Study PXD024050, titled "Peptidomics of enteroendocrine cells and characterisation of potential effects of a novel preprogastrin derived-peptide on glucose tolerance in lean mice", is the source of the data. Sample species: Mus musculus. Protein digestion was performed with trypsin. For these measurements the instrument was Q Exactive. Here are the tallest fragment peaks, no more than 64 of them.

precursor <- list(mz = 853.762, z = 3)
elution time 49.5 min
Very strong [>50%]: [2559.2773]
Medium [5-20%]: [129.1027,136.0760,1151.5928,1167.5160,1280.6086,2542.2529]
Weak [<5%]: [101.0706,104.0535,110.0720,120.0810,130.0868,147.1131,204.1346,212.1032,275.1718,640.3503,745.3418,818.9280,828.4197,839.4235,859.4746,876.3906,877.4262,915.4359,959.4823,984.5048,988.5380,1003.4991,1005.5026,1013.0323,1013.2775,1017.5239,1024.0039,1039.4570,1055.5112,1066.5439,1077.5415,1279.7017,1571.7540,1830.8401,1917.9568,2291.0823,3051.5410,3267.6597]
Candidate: SRAEAETMYQIKYEELQTLAGK
Est. probability: 99%
Bond coverage: 11 of 21
Taxon: Mus musculus
Ions assigned: 147.1131: y1; 204.1346: y2; 275.1718: y3; 988.5380: y9; 1151.5928: y10; 1279.7017: y11; 640.3503: y11^2+; 745.3418: b7; 876.3906: b8; 1039.4570: b9; 1167.5160: b10; 1280.6086: b11; 1571.7540: b13; 915.4359: b15^2+; 129.1027: y1-H2O; 130.0868: y1-NH3; 2559.2773: precursor; 101.0706: immonium Q; 104.0535: immonium M; 136.0760: immonium Y